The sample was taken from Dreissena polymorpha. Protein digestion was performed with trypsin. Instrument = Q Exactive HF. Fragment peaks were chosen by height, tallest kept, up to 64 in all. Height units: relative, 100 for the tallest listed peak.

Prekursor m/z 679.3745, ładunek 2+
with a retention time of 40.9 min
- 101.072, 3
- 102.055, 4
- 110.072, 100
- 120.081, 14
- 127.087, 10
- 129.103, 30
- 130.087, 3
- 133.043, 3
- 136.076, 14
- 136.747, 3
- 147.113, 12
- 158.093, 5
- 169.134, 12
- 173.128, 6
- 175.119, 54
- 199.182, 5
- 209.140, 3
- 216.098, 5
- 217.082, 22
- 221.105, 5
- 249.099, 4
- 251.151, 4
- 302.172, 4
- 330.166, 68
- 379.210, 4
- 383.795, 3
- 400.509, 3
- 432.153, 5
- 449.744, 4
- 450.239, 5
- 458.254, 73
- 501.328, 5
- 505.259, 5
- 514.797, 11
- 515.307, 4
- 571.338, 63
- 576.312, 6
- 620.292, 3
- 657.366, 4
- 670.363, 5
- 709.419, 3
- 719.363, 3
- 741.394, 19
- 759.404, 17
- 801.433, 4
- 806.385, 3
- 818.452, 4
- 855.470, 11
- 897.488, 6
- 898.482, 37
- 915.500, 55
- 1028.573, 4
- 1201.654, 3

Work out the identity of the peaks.
102.06 (immonium E) | 158.09 (y1-NH3) | 175.12 (y1) | 217.08 (b2) | 302.17 (a3) | 330.17 (b3) | 449.74 (y8-NH3++) | 458.25 (y8++) | 501.33 (y4) | 514.80 (y9++) | 571.34 (y10++) | 670.36 (parent-H2O++) | 818.45 (y7) | 897.49 (y8-H2O) | 898.48 (y8-NH3) | 915.50 (y8)

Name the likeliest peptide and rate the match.
TDIIPSTEGIRR (near certain, 99%)

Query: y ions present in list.
y1, y4, y7, y8, y9 and y10.

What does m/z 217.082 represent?
The signal at m/z 217.082 is annotated b2: the first 2 residues (TD), charge 1+.

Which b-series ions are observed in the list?
b2 and b3.

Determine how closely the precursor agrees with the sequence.
Referenced to the computed m/z of 679.3753, the error is -1.2 ppm.